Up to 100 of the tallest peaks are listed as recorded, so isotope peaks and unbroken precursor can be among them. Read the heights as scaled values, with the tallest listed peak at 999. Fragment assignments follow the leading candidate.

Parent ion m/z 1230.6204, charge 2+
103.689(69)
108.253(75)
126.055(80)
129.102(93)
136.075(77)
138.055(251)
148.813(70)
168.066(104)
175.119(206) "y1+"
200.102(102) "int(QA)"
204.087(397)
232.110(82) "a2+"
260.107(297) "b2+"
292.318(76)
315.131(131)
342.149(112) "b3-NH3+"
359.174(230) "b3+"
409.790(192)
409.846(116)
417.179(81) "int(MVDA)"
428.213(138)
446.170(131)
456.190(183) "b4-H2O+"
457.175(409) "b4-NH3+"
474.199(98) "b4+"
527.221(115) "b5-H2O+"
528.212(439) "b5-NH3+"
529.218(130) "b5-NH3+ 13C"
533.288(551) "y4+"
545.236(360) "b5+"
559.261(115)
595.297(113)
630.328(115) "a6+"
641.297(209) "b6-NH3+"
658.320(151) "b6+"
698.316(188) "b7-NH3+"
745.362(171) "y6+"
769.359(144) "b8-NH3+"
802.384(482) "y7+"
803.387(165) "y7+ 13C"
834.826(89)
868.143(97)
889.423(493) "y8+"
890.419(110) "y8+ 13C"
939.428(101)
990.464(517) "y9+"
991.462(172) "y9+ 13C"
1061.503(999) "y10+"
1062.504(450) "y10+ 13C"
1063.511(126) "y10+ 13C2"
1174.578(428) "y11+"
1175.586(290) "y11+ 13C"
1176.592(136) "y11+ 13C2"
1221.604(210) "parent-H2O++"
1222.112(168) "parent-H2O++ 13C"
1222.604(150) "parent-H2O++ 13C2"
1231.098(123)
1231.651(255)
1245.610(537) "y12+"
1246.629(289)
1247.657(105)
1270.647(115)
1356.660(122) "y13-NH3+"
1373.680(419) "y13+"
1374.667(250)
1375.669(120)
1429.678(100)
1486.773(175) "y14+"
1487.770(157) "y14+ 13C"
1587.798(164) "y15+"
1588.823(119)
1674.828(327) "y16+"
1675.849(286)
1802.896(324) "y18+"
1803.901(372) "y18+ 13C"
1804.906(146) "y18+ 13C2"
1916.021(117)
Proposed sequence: QMVDAIGASTLQAIATSGPDMQVR (firm)
Modifications: none | Monoisotopic mass: 2459.2148 Da | Precursor mass error: +4.6 ppm | Intensity explained: 73% | Backbone bonds with an ion: 18 of 23 | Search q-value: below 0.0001 | Precursor neutral mass: 2459.226 Da

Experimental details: Sample: Dreissena rostriformis bugensis. The sample: material: digestive gland. Protein cleavage by trypsin. These spectra were measured on Q Exactive HF-X.